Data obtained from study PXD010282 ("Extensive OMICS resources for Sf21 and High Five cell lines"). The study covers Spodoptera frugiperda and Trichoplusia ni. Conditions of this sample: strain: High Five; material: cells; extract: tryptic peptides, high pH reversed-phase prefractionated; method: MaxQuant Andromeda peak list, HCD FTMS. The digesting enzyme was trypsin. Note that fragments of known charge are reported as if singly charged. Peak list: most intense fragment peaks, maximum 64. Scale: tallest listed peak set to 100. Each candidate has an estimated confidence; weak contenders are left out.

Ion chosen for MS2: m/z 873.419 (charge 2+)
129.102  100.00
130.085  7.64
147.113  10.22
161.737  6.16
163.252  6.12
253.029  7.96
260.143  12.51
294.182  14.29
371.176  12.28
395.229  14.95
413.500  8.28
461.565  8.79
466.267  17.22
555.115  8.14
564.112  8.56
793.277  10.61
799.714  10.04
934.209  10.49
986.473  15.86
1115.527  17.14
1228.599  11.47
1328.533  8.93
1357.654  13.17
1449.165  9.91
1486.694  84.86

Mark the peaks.
  129.102 y1-H2O
  130.085 y1-NH3
  147.113 y1
  260.143 b2
  294.182 y2
  371.176 b3-H2O
  395.229 y3
  466.267 y4
  1115.527 y9
  1228.599 y10
  1357.654 y11
  1486.694 y12

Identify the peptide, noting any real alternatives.
MKEELEDEYLATFK
How sure: high

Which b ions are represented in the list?
b2.

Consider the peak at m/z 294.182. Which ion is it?
The ion y2 gives the peak at m/z 294.182; it corresponds to the last 2 residues (FK), charge 1+.

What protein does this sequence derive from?
Sorting nexin-6 isoform X1 (LOC118280197, A0A9R0F2C1, Spodoptera frugiperda), residues 150 to 163 (not unique: other genes encoding it, 2).

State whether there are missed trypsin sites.
1, C-terminal to K2.